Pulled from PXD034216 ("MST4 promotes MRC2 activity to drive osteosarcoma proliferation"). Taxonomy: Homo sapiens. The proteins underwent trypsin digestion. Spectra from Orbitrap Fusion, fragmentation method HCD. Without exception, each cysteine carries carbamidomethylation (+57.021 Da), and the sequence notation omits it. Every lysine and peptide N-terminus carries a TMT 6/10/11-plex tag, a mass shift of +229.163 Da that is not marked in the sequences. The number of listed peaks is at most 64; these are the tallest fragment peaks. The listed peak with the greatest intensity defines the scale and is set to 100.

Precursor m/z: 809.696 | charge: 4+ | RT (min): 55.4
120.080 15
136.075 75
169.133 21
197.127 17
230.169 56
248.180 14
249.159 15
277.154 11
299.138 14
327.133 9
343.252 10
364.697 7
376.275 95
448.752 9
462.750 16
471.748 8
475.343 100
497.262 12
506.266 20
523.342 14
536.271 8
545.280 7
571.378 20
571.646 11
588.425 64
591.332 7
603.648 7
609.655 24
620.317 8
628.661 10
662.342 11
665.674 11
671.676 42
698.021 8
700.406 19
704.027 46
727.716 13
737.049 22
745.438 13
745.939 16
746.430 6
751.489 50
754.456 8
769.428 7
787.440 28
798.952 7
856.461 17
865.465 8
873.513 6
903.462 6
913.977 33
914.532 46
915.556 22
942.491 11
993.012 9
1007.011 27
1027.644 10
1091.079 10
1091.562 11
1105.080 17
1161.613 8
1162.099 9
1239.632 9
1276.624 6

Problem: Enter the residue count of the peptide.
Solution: The peptide has 22 residues.

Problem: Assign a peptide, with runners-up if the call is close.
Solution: ILDESHSIDKDN[Deamidated]GEPVIYYLVK (confidence 99%)

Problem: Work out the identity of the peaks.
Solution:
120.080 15 ?
136.075 75 immonium Y
169.133 21 internal-PV-CO
197.127 17 internal-PV
230.169 56 intact tag
248.180 14 ?
249.159 15 internal-IY-CO
277.154 11 internal-IY
299.138 14 internal-YY-CO
327.133 9 internal-YY
343.252 10 b(1)
364.697 7 ?
376.275 95 y(1)
448.752 9 ?
462.750 16 b(6)++
471.748 8 ?
475.343 100 y(2)
497.262 12 b(7)-H2O++
506.266 20 b(7)++
523.342 14 ?
536.271 8 ?
545.280 7 ?
571.378 20 ?
571.646 11 ?
588.425 64 y(3)
591.332 7 ?
603.648 7 ?
609.655 24 b(12)+++
620.317 8 b(9)++
628.661 10 b(13)+++
662.342 11 ?
665.674 11 ?
671.676 42 b(14)+++
698.021 8 ?
700.406 19 b(4)
704.027 46 b(15)+++
727.716 13 ?
737.049 22 b(16)+++
745.438 13 ?
745.939 16 ?
746.430 6 ?
751.489 50 y(4)
754.456 8 ?
769.428 7 b(5)-H2O
787.440 28 b(5)
798.952 7 b(10)++
856.461 17 b(11)++
865.465 8 ?
873.513 6 ?
903.462 6 ?
913.977 33 b(12)++
914.532 46 ?
915.556 22 ?
942.491 11 b(13)++
993.012 9 ?
1007.011 27 b(14)++
1027.644 10 y(6)
1091.079 10 ?
1091.562 11 ?
1105.080 17 b(16)++
1161.613 8 b(17)++
1162.099 9 ?
1239.632 9 b(9)
1276.624 6 ?

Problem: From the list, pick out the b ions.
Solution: b1, b4, b5, b6, b7, b9, b10, b11, b12, b13, b14, b15, b16 and b17.